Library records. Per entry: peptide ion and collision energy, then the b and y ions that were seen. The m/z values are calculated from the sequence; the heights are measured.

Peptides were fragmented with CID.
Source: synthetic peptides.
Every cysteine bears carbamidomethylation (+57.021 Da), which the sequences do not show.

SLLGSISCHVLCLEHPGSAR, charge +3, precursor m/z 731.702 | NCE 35
312.664 2 y6^2
314.207 1 b3
371.229 1 b4
458.261 2 b5
487.262 23 y5
513.743 4 y9^2
570.285 4 y10^2
571.345 1 b6
619.819 2 y11^2
624.321 11 y6
664.328 1 b12^2
688.349 5 y12^2
753.364 6 y7
768.364 11 y13^2
785.392 1 b14^2
811.880 52 y14^2
853.921 18 b15^2
866.448 2 y8
868.422 25 y15^2
911.938 25 y16^2
940.449 100 y17^2
996.991 62 y18^2
1026.479 5 y9
1054.535 1 b10
1139.563 4 y10
1167.619 1 b11
1569.776 2 b14

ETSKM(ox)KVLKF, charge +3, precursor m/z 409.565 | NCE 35
166.086 21 y1
253.670 9 y4^2
294.181 2 y2
317.718 2 y5^2
318.130 2 b3
361.181 2 b6^2
391.236 28 y6^2
467.257 2 b8^2
498.799 19 y8^2
506.334 6 y4
531.305 100 b9^2
549.323 4 y9^2

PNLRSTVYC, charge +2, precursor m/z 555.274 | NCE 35
179.048 26 y1
212.103 4 b2
325.187 4 b3
335.188 3 b6^2
342.112 60 y2
384.722 4 b7^2
441.180 5 y3
449.726 3 y7^2
466.253 13 b8^2
481.288 9 b4
506.748 7 y8^2
542.228 9 y4
568.320 4 b5
629.260 4 y5
669.368 12 b6
768.436 100 b7
785.361 6 y6
898.445 7 y7
931.500 82 b8
1012.488 3 y8

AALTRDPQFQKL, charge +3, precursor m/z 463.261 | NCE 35
143.081 7 b2
256.166 5 b3
257.161 1 b5^2
260.197 2 y2
268.166 2 y4^2
314.674 2 b6^2
357.213 3 b4
363.201 1 b7^2
380.721 26 y6^2
388.255 3 y3
427.230 6 b8^2
438.235 2 y7^2
500.764 2 b9^2
516.285 11 y8^2
535.324 11 y4
564.793 3 b10^2
566.809 45 y9^2
623.351 100 y10^2
628.341 16 b6
658.870 6 y11^2
663.382 1 y5
760.435 4 y6

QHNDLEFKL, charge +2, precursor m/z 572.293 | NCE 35
407.265 100 y3
506.746 33 b8^2
649.392 33 y5
737.321 33 b6
878.462 33 y7

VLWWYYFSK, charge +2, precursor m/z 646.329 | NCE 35
213.160 12 b2
234.145 2 y2
354.174 5 y5^2
381.213 8 y3
399.239 11 b3
540.253 100 y7^2
544.277 14 y4
585.318 10 b4
596.795 3 y8^2
707.340 29 y5
748.382 9 b5
893.419 48 y6
911.445 8 b6
1058.513 5 b7
1079.499 100 y7
1145.546 2 b8
1192.583 3 y8

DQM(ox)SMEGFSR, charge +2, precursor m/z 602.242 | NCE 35
175.119 3 y1
244.093 38 b2
262.151 35 y2
391.128 30 b3
409.219 16 y3
466.241 78 y4
478.160 24 b4
480.699 22 y8^2
544.729 16 y9^2
595.283 81 y5
726.324 38 y6
738.243 22 b6
795.265 16 b7
813.356 84 y7
942.333 32 b8
960.391 100 y8
1029.365 8 b9

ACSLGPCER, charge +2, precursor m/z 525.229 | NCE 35
175.119 2 y1
232.075 28 b2
281.126 1 y4^2
304.162 3 y2
319.107 12 b3
409.695 3 y7^2
432.191 15 b4
489.213 15 b5
489.710 9 y8^2
561.245 39 y4
618.266 100 y5
731.350 24 y6
746.296 2 b7
818.383 85 y7
875.339 2 b8

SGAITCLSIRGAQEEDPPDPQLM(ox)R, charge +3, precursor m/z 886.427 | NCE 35
322.154 4 y2
330.679 3 y5^2
430.230 3 b5
435.238 4 y3
436.718 4 y7^2
485.245 100 y8^2
530.284 1 b10^2
542.758 6 y9^2
558.795 1 b11^2
594.314 4 b12^2
607.280 2 y10^2
658.343 8 b13^2
660.350 50 y5
671.801 5 y11^2
703.344 5 b7
722.864 20 b14^2
735.830 7 y12^2
771.349 4 y13^2
775.377 3 y6
787.386 22 b15^2
790.376 3 b8
799.859 10 y14^2
844.899 100 b16^2
872.429 24 y7
877.910 9 y15^2
893.425 3 b17^2
903.460 4 b9
934.452 4 y16^2
941.952 3 b18^2
969.482 98 y8
977.968 13 y17^2
999.465 31 b19^2
1034.510 7 y18^2
1059.562 16 b10
1084.509 27 y9
1112.021 7 b21^2
1114.525 11 y19^2
1116.583 3 b11
1165.049 28 y20^2
1168.563 16 b22^2
1187.620 20 b12
1213.552 8 y10
1221.591 4 y21^2
1242.081 13 b23^2
1315.679 12 b13
1342.594 6 y11
1470.653 1 y12
1573.764 4 b15
1688.791 43 b16